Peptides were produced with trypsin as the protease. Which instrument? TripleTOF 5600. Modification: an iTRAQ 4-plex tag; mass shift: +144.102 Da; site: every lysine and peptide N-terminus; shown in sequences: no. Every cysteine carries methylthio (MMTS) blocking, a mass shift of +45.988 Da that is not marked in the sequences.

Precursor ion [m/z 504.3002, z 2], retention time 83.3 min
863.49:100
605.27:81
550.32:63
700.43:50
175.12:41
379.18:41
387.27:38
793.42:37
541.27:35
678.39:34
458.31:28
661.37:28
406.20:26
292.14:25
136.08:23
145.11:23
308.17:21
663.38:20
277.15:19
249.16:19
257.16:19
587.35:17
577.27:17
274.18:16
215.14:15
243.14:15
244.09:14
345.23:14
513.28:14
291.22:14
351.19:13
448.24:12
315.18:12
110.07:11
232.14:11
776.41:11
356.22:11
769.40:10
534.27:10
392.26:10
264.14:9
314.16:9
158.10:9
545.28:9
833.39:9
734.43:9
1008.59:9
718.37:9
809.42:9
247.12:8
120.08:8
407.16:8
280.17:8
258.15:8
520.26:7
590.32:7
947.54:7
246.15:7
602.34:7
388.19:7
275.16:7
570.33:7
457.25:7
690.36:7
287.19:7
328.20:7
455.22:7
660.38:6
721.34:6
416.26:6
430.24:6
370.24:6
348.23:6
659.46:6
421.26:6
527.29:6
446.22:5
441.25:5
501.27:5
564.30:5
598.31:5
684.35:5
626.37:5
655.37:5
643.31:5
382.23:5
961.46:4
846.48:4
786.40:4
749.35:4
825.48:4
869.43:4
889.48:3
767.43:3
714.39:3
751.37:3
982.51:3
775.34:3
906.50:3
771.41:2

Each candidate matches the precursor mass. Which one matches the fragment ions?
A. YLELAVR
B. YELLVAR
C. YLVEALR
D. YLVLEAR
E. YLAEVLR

Answer: A, YLELAVR.

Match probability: 0.99
Peak assignments: 175.12 (y1), 274.18 (y2), 345.23 (y3), 458.31 (y4), 587.35 (y5), 700.43 (y6), 308.17 (b1), 421.26 (b2), 663.38 (b4), 734.43 (b5), 257.16 (y2-NH3), 328.20 (y3-NH3), 570.33 (y5-NH3), 280.17 (a1), 356.22 (int LEL), 136.08 (immonium Y), 145.11 (intact tag)